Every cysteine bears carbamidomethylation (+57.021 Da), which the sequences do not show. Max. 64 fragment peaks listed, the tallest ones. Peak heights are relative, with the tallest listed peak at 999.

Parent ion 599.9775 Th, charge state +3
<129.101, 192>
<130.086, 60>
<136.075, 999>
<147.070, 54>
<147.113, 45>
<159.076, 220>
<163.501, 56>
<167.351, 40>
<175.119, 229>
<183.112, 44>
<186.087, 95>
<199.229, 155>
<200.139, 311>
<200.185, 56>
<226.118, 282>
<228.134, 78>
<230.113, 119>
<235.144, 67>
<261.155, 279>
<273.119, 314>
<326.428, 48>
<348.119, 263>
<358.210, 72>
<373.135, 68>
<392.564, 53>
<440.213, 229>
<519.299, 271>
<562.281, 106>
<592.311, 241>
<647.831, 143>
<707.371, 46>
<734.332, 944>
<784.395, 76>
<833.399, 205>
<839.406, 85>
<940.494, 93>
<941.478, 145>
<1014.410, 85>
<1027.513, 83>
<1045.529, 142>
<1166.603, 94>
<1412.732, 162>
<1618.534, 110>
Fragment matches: 159.076 (b2); 175.119 (y1); 273.119 (b3); 440.213 (int PQVD); 519.299 (y4); 592.311 (y10 2+); 647.831 (y11-NH3 2+); 940.494 (y8-H2O); 941.478 (y8-NH3); 1412.732 (y12)
Matches:
- SANITQPQPQVDTSRR (prob. 0.90)
PTMs: none

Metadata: Species: Schistosoma mansoni. The sample: material: esophageal fragment of adult worm; time: adult, 45 days after mouse infection. Proteins were cut into peptides with trypsin. Measured on Q Exactive HF.